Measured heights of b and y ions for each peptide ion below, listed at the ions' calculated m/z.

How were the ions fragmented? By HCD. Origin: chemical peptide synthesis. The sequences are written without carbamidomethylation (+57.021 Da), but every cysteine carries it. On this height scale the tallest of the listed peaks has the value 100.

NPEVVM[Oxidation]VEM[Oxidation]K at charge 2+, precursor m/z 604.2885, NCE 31
147.113 15 y1
212.103 64 b2
294.148 40 y2
335.151 1 y5++
341.146 55 b3
384.685 9 y6++
423.191 39 y3
440.214 26 b4
522.259 43 y4
539.282 8 b5
547.267 89 y9++
669.295 72 y5
686.318 9 b6
768.363 100 y6
785.386 5 b7
867.431 70 y7
996.474 30 y8
1093.527 2 y9

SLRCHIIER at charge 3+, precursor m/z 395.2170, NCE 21
175.119 18 y1
201.123 3 b2
265.668 12 y4++
304.162 12 y2
327.661 52 b5++
334.198 2 y5++
384.203 43 b6++
414.213 2 y6++
417.246 100 y3
440.745 6 b7++
492.264 23 y7++
505.266 12 b8++
517.255 2 b4
530.330 37 y4
548.806 3 y8++
654.314 59 b5
767.398 2 b6

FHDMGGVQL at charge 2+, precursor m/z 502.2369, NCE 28
132.102 41 y1
260.160 23 y2
285.135 12 b2
323.126 3 b6++
372.660 12 b7++
400.162 12 b3
473.272 2 y5
531.202 5 b4
588.224 7 b5
645.245 92 b6
744.313 100 b7
872.372 28 b8

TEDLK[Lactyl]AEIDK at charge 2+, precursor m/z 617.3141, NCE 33
147.113 100 y1
231.098 33 b2
262.140 17 y2
346.124 38 b3
375.224 28 y3
504.266 21 y4
575.304 20 y5
775.420 14 y6
1003.531 15 y8

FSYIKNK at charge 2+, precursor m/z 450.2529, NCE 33
147.113 20 y1
235.108 40 b2
251.671 2 y4++
261.156 91 y2
333.203 26 y5++
376.719 30 y6++
389.251 96 y3
398.171 8 b3
502.335 75 y4
511.255 1 b4
665.398 77 y5
752.430 100 y6

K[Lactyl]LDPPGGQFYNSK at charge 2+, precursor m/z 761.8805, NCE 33
147.113 7 y1
234.145 4 y2
314.207 20 b2
348.188 7 y3
369.195 1 b7++
429.234 45 b3
499.241 11 y9++
511.251 5 y4
526.287 1 b4
547.767 23 y10++
605.280 1 y11++
658.320 7 y5
786.378 1 y6
843.400 5 y7
900.421 11 y8
997.474 33 y9
1012.510 1 b9
1094.526 100 y10
1209.553 9 y11

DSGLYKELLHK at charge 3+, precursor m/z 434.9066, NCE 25
147.113 5 y1
203.066 16 b2
255.674 3 y4++
260.088 3 b3
284.172 6 y2
373.172 2 b4
384.242 3 y6++
397.256 7 y3
465.774 21 y7++
510.340 5 y4
522.316 11 y8++
550.827 100 y9++
578.803 1 b10++
594.343 26 y10++
639.382 8 y5
767.477 4 y6
793.373 3 b7
930.541 2 y7

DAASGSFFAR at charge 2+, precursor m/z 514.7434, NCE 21
175.119 4 y1
187.071 100 b2
246.156 5 y2
258.108 68 b3
345.140 27 b4
386.193 6 y7++
393.224 10 y3
402.162 4 b5
421.711 38 y8++
457.230 3 y9++
489.194 3 b6
540.293 14 y4
627.325 16 y5
684.346 62 y6
771.378 96 y7
842.416 45 y8

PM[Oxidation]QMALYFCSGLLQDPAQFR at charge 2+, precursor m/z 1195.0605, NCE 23
175.119 10 y1
245.095 7 b2
322.187 10 y2
373.154 11 b3
450.246 6 y3
504.194 13 b4
575.232 17 b5
618.336 100 y5
688.316 35 b6
733.363 29 y6
851.379 27 b7
861.421 21 y7
974.505 20 y8
998.447 17 b8
1073.016 2 y18++
1087.589 5 y9
1144.611 12 y10
1158.478 8 b9
1231.643 13 y11
1245.510 3 b10
1391.674 15 y12
1415.616 7 b12
1528.700 6 b13
1538.742 15 y13
1656.758 2 b14
1701.805 5 y14
1771.785 7 b15

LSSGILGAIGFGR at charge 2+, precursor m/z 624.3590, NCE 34
175.119 33 y1
201.123 33 b2
232.140 3 y2
345.177 17 b4
379.209 2 y3
436.230 21 y4
458.261 9 b5
549.314 14 y5
620.352 16 y6
677.373 100 y7
790.457 96 y8
903.541 9 y9
960.562 13 y10
1016.578 20 b11
1047.595 26 y11
1134.627 14 y12

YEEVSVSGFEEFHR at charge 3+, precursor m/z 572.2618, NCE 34
175.119 36 y1
293.113 40 b2
312.178 13 y2
422.156 16 b3
432.704 5 y6++
459.246 20 y3
461.214 6 y7++
504.730 18 y8++
521.224 2 b4
554.265 7 y9++
588.289 24 y4
597.781 7 y10++
608.256 3 b5
717.331 33 y5
864.400 15 y6
921.421 41 y7
1008.453 100 y8
1107.522 14 y9
1194.554 37 y10
1293.622 5 y11

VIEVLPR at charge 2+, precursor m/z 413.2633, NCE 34
175.119 34 y1
213.160 17 b2
272.172 20 y2
342.202 6 b3
385.256 12 y3
484.324 40 y4
613.367 100 y5
726.451 15 y6

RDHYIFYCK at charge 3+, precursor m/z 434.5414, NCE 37
147.113 11 y1
205.101 13 b3++
272.135 57 b2
286.632 12 b4++
307.143 62 y2
309.141 2 y4++
343.174 5 b5++
409.194 100 b3
470.207 17 y3
572.258 32 b4
573.258 8 y8++
617.275 13 y4
685.342 9 b5
730.359 2 y5
832.410 4 b6